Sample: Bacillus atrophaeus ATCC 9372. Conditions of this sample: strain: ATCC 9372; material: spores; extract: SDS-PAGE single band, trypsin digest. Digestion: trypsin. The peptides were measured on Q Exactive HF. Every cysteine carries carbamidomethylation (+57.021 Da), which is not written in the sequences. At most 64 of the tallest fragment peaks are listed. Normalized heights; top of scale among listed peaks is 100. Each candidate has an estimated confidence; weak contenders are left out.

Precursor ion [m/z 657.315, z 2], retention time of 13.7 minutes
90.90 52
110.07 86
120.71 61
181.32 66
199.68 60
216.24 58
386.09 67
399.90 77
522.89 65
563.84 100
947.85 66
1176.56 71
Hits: {"HGETDWNAQKK": "60%"}
Precursor neutral mass: 1312.615 Da
Peak labels:
90.90 52 ?
110.07 86 immonium H
120.71 61 ?
181.32 66 ?
199.68 60 ?
216.24 58 ?
386.09 67 ?
399.90 77 ?
522.89 65 ?
563.84 100 ?
947.85 66 ?
1176.56 71 y10